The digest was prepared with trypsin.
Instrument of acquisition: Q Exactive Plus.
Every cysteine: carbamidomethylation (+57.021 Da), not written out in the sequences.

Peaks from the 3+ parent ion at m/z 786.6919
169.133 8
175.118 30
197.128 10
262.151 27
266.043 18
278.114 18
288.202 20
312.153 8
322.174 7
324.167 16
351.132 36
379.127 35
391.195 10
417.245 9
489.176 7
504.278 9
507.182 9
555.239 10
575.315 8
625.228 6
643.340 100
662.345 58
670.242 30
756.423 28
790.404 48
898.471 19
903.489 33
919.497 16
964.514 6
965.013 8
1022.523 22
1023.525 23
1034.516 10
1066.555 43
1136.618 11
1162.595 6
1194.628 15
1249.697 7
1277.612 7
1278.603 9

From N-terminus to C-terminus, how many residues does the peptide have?
19 amino acid residues.

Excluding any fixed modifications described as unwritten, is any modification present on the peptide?
No, none to report.

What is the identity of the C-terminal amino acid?
R, arginine.

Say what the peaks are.
* 175.118 = y1
* 288.202 = y2
* 417.245 = y3
* 643.340 = y5
* 322.174 = y5++
* 756.423 = y6
* 919.497 = y7
* 1034.516 = y8
* 1277.612 = y10
* 278.114 = b2
* 489.176 = b4-NH3
* 312.153 = internal PVD
* 555.239 = internal PVDQD

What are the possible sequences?
YNPMYSEPVDQDYLPEELR (0.99)

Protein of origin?
ATPase WRNIP1 (Wrnip1, Q91XU0), residues 632 to 650.

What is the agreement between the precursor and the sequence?
Calculated m/z: 786.6913; error: +0.7 ppm.